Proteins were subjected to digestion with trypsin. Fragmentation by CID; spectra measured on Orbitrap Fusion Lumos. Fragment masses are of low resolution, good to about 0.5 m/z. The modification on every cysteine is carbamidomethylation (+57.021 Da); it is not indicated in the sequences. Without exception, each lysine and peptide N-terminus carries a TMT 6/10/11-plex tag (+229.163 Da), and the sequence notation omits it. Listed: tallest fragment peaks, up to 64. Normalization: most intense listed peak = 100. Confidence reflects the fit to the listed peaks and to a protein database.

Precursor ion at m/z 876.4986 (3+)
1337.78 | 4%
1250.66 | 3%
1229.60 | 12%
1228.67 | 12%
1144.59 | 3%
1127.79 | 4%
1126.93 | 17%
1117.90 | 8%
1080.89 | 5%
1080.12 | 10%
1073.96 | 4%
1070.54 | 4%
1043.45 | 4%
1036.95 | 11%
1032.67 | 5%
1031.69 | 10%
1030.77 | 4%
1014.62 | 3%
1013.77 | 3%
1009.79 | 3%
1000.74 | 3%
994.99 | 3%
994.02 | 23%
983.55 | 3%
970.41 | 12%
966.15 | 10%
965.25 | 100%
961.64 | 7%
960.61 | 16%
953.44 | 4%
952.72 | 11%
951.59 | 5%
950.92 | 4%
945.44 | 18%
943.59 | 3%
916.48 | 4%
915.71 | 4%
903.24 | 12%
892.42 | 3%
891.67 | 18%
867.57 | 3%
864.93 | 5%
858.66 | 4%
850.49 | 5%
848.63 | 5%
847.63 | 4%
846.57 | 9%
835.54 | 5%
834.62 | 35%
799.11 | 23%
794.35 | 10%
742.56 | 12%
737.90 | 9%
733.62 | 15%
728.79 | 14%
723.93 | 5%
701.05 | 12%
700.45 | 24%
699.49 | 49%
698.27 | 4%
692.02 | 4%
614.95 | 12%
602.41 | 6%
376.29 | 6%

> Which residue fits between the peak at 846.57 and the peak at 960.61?
The gap equals 114.04 and corresponds to asparagine (N), which has a residue mass of 114.04.

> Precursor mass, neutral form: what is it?
M = (m/z − 1.00728) × 3 = 2626.474 Da.

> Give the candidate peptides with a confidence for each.
LYHVEELDPSALANFPLLK, 99%

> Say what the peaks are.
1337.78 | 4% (unknown)
1250.66 | 3% (unknown)
1229.60 | 12% (unknown)
1228.67 | 12% (b8)
1144.59 | 3% (unknown)
1127.79 | 4% (unknown)
1126.93 | 17% (b18++)
1117.90 | 8% (unknown)
1080.89 | 5% (unknown)
1080.12 | 10% (unknown)
1073.96 | 4% (unknown)
1070.54 | 4% (unknown)
1043.45 | 4% (unknown)
1036.95 | 11% (unknown)
1032.67 | 5% (y7 isotope)
1031.69 | 10% (y7)
1030.77 | 4% (unknown)
1014.62 | 3% (unknown)
1013.77 | 3% (unknown)
1009.79 | 3% (unknown)
1000.74 | 3% (unknown)
994.99 | 3% (unknown)
994.02 | 23% (unknown)
983.55 | 3% (unknown)
970.41 | 12% (unknown)
966.15 | 10% (unknown)
965.25 | 100% (b15++)
961.64 | 7% (y6 isotope)
960.61 | 16% (y6)
953.44 | 4% (unknown)
952.72 | 11% (unknown)
951.59 | 5% (unknown)
950.92 | 4% (unknown)
945.44 | 18% (unknown)
943.59 | 3% (unknown)
916.48 | 4% (unknown)
915.71 | 4% (unknown)
903.24 | 12% (unknown)
892.42 | 3% (unknown)
891.67 | 18% (b14++)
867.57 | 3% (unknown)
864.93 | 5% (unknown)
858.66 | 4% (unknown)
850.49 | 5% (unknown)
848.63 | 5% (unknown)
847.63 | 4% (y5 isotope)
846.57 | 9% (y5)
835.54 | 5% (unknown)
834.62 | 35% (b13++)
799.11 | 23% (b12++)
794.35 | 10% (unknown)
742.56 | 12% (b4 or b11++)
737.90 | 9% (unknown)
733.62 | 15% (b11-H2O++)
728.79 | 14% (unknown)
723.93 | 5% (unknown)
701.05 | 12% (unknown)
700.45 | 24% (unknown)
699.49 | 49% (y4)
698.27 | 4% (unknown)
692.02 | 4% (unknown)
614.95 | 12% (b8++)
602.41 | 6% (y3)
376.29 | 6% (y1)

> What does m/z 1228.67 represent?
m/z 1228.67 corresponds to b8, i.e. the first 8 residues (LYHVEELD), charge 1+.

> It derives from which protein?
Glutathione S-transferase alpha-3 (Gsta3, P04904), residues 164 to 182.